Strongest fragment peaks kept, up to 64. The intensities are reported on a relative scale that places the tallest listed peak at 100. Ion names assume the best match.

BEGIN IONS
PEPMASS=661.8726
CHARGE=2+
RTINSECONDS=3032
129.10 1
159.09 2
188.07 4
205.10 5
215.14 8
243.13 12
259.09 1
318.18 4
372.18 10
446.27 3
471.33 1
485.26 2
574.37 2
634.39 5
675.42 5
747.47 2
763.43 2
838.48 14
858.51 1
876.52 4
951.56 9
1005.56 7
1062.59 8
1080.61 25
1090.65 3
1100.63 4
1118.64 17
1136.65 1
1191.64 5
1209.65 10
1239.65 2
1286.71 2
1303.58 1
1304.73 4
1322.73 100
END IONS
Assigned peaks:
mz,ion
205.10,y1
318.18,y2
446.27,y3
574.37,y4
675.42,y5
838.48,y6
951.56,y7
1080.61,y8
1209.65,y9
243.13,b2
372.18,b3
485.26,b4
1005.56,b8
1118.64,b9
1062.59,y8-H2O
1191.64,y9-H2O
1100.63,b9-H2O
215.14,a2
1090.65,a9
1322.73,parent
259.09,internal-EE
471.33,internal-TKKL
159.09,W immonium
Candidates:
1) LEELYTKKLW, probability 99%
Modified residues: none | Elemental formula: C64H99N13O17 | Theoretical neutral mass: 1321.7282 Da | Mass error: +1.9 ppm | From protein: 26S proteasome non-ATPase regulatory subunit 13 (PSMD13, Q9UNM6) | Neutral mass: 1321.731 Da

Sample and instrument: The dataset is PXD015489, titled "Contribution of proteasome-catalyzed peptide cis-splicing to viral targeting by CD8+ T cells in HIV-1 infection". The specimen is from Homo sapiens. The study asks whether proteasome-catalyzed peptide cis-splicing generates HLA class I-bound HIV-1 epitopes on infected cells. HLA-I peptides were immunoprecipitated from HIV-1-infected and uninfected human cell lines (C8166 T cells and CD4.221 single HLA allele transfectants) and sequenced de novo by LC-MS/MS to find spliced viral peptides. Cells lysed, HLA-I complexes immunoprecipitated with W6/32, peptides acid-eluted, RP-HPLC fractionated (odd/even pools without beta2-microglobulin), label-free LC-MS/MS on Orbitrap Fusion Lumos with de novo sequencing. Conditions of this sample: strain: C8166; material: T cell line cells; treatment: HIV-1 IIIB infection; extract: HLA class I-bound peptides (W6/32 immunoprecipitation). Note that the peptides were measured with no protease digestion. The instrument was Orbitrap Fusion Lumos.